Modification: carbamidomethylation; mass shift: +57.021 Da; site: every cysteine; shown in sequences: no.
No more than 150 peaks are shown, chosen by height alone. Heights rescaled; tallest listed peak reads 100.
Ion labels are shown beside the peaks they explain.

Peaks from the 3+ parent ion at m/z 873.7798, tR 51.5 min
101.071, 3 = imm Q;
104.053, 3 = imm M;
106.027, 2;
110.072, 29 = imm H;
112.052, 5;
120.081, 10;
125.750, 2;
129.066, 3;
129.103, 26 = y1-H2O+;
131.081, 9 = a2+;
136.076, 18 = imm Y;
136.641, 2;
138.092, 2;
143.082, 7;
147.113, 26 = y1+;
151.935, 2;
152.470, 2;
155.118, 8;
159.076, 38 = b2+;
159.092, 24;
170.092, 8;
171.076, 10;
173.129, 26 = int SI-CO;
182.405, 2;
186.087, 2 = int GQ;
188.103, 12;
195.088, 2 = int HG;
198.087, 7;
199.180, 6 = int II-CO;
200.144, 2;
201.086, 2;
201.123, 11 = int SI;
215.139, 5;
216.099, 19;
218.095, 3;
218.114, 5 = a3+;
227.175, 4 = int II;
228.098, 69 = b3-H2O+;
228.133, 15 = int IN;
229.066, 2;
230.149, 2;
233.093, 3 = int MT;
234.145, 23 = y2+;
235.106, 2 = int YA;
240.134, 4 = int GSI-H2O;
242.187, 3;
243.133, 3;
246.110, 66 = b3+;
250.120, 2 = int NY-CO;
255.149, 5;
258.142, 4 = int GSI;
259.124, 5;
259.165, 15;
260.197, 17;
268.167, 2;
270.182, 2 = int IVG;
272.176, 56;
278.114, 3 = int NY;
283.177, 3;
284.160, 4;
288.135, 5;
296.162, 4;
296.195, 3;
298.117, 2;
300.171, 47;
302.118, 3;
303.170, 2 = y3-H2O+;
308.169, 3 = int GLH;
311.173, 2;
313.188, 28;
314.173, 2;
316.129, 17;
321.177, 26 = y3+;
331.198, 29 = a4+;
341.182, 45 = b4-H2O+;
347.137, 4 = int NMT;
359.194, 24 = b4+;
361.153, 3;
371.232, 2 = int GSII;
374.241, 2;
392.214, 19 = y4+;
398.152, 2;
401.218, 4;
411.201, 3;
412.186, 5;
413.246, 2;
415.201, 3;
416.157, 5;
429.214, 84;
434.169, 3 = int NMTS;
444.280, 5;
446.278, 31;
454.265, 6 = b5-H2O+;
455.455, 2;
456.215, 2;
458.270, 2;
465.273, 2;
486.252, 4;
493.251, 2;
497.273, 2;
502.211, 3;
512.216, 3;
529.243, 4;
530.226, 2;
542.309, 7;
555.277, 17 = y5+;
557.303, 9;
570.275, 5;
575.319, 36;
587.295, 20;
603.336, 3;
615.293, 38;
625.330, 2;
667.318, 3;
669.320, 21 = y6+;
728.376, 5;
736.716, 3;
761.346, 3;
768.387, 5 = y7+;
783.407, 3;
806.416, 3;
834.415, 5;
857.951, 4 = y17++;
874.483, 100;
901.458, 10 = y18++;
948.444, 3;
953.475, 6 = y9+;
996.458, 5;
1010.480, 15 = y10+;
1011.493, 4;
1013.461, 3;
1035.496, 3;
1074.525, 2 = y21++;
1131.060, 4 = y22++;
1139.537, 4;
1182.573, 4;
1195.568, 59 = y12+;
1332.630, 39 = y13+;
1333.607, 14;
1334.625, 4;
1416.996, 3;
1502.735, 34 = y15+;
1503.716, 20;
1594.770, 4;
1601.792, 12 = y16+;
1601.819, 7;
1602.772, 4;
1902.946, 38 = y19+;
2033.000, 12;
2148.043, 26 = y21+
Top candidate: TGSIINMTSIVGLHGQGGQVNYASSK (confident)
Theoretical neutral mass: 2618.3122 Da; Mass error: +2.0 ppm; Matched intensity: 49%; Bond coverage: 20 of 25; Source protein: 3-oxoacyl-[acyl-carrier-protein] reductase (TPE_2030, S6A8V8); Residues whose order the peaks leave open: T1-G2, N6-M7, G12-L13, G15-Q16, G18-Q19

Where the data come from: Sample conditions: organism: Treponema pedis; material: cell pellet. The digestion used trypsin. Measurements were performed with Q Exactive as the instrument.